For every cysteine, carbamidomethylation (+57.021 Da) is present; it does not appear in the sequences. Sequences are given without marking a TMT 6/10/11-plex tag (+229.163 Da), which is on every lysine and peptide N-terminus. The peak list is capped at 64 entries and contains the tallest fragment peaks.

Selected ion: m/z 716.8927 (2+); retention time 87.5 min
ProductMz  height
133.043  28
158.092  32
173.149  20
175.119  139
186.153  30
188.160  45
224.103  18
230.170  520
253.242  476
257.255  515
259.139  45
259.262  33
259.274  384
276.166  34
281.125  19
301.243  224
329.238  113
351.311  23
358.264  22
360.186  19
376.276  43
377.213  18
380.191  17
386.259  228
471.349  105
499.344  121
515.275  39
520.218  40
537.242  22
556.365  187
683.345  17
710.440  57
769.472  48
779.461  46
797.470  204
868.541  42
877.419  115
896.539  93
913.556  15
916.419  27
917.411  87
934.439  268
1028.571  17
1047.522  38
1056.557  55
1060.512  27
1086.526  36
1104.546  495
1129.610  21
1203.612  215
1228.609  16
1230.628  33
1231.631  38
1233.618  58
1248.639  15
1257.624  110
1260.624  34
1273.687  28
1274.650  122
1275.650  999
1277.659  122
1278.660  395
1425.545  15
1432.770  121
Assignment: VGIGPGSVCTTR
ID confidence: almost certain
Precursor error: +0.1 ppm
Intensity explained: 47%
Cleavages seen: 10 of 11
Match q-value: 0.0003
Residues whose order the peaks leave open: P5-G6
Peak assignments:
133.043 → immonium C(cam)
158.092 → y1-NH3
175.119 → y1
230.170 → cleaved tag
259.139 → y2-NH3
276.166 → y2
301.243 → a1
329.238 → b1
358.264 → a2
360.186 → y3-NH3
377.213 → y3
386.259 → b2
471.349 → a3
499.344 → b3
520.218 → y4-NH3
537.242 → y4
556.365 → b4
710.440 → b6
769.472 → a7
779.461 → b7-H2O
797.470 → b7
868.541 → a8
877.419 → y8
896.539 → b8
917.411 → y9-NH3
934.439 → y9
1047.522 → y10
1086.526 → y11-H2O
1104.546 → y11
1432.770 → precursor

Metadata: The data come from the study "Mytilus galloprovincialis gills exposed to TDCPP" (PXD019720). Species sampled: Mytilus galloprovincialis. Conditions of this sample: run type: fraction series; material: gills; mixed conditions: control, solvent control (acetone) and TDCPP 10 µg/L at 7 and 28 days; extract: high pH reversed-phase peptide fraction; fraction: fraction 6. Enzyme: trypsin. The data come from LTQ Orbitrap Elite.